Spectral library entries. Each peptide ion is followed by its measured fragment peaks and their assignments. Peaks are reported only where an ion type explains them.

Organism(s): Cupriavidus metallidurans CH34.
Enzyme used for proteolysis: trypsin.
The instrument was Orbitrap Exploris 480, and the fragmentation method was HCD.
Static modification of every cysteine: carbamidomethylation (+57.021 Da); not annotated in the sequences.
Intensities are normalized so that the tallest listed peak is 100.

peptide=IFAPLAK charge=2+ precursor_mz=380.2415
84.081 ... 10 immonium K-NH3
86.096 ... 100 immonium L/I
120.081 ... 73 immonium F
129.102 ... 13 y1-H2O
130.086 ... 4 y1-NH3
141.102 ... 5 internal AP-CO
147.112 ... 7 y1
169.097 ... 7 internal AP
183.149 ... 6 internal PL-CO
191.117 ... 2 internal FA-CO
200.140 ... 3 y2-H2O
201.123 ... 2 y2-NH3
211.144 ... 9 internal PL
214.645 ... 2 y4^2+
218.150 ... 19 y2
219.112 ... 1 internal FA
233.165 ... 24 a2
261.160 ... 7 b2
282.181 ... 15 internal APL
316.165 ... 4 internal FAP
331.233 ... 4 y3
332.195 ... 1 b3
353.219 ... 5 internal APLA
428.286 ... 33 y4
499.324 ... 21 y5
646.392 ... 17 y6
Conf.: 99%

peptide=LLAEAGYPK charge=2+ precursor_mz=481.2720
101.108 ... 19 immonium K
129.102 ... 85 y1-H2O
130.086 ... 17 y1-NH3
136.076 ... 30 immonium Y
147.113 ... 24 y1
199.180 ... 86 a2
226.155 ... 23 y2-H2O
227.176 ... 33 b2
244.165 ... 100 y2
329.144 ... 15 internal AEAG
464.246 ... 11 y4
535.286 ... 29 y5
735.368 ... 85 y7
848.445 ... 12 y8
Conf.: 99%